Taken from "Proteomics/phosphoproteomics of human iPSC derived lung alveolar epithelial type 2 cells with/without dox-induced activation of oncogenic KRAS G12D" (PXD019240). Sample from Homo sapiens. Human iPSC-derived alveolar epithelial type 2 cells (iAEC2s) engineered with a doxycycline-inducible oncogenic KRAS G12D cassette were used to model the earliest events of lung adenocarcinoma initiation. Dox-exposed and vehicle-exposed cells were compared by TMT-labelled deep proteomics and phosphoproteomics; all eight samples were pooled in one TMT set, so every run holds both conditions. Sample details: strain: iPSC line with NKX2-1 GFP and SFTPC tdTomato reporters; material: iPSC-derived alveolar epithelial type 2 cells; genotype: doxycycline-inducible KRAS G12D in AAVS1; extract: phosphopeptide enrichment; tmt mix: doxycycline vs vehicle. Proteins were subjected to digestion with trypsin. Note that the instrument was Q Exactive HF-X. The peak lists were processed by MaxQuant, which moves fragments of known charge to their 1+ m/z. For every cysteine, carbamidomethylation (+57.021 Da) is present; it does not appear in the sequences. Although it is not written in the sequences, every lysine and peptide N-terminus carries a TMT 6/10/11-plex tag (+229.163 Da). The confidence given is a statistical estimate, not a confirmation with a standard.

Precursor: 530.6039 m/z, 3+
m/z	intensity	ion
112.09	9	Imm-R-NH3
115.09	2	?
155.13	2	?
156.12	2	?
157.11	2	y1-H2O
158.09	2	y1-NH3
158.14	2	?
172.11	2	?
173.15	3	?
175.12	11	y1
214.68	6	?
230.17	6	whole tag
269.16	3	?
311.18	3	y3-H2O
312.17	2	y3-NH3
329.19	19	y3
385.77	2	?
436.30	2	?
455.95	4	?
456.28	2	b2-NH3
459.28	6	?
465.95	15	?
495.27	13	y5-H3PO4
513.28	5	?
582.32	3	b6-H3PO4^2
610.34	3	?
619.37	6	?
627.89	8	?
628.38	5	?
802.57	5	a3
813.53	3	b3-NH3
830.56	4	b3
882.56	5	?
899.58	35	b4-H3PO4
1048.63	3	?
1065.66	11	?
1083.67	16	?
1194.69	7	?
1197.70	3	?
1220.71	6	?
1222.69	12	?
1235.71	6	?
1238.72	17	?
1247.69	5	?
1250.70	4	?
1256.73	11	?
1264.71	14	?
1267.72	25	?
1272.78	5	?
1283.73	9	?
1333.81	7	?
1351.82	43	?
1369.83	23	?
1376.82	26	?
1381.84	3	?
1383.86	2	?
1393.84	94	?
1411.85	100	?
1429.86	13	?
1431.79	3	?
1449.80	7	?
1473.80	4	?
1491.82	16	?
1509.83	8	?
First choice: SRKS(ph)PS(ph)PGR
Est. probability: 90%
Alternatives: none close
Modifications: phosphorylation on S4 and phosphorylation on S6; Molecular formula: C55[13C]8H112N18[15N]2O23P2; Intensity explained: 17%; Cleavages seen: 3 of 8; From protein: Pre-mRNA-splicing factor CWC22 homolog (CWC22, Q9HCG8); Residues: 88-96; Organism: Homo sapiens; Stretches of unproven order: S1-K3, S4-S6, P7-G8